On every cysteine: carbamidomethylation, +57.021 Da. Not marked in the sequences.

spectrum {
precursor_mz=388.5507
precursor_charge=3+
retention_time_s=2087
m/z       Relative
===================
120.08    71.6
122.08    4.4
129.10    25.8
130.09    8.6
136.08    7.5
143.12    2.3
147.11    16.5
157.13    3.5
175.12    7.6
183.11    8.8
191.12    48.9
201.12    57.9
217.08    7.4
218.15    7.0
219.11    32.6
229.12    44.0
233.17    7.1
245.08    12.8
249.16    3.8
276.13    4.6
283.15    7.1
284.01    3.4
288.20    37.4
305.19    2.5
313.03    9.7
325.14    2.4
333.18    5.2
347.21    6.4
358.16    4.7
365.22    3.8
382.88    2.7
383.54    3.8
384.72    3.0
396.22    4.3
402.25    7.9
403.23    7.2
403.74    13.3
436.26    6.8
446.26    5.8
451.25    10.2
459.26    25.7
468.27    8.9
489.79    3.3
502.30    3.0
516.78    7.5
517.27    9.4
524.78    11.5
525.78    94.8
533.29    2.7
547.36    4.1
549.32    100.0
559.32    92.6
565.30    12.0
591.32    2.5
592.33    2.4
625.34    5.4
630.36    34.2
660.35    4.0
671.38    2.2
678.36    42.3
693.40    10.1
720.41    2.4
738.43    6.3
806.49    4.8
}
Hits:
1) LDELKEAFAK	99%
Mods: none
Molecular formula: C53H86N12O17
Calculated monoisotopic mass: 1162.6234 Da
Error: +5.9 ppm
Share of listed intensity explained: 54%
From protein: Plastin-3 (PLS3, P13797)
Residues: 14-23
Order not fixed by the main ion series: none
Ion assignments:
  120.08 imm. F
  129.10 y1-H2O
  130.09 y1-NH3
  147.11 y1
  183.11 y3++
  191.12 int. AF-CO
  201.12 a2
  217.08 int. DE-CO
  218.15 y2
  219.11 int. AF
  229.12 b2
  245.08 int. DE
  347.21 y6++
  358.16 b3
  365.22 y3
  382.88 p-NH3+++
  403.74 y7++
  436.26 y4
  459.26 y8-H2O++
  468.27 y8++
  516.78 y9-H2O++
  517.27 y9-NH3++
  525.78 y9++
  565.30 y5
  693.40 y6
  806.49 y7

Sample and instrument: Organism(s): Homo sapiens. Fragmentation: HCD.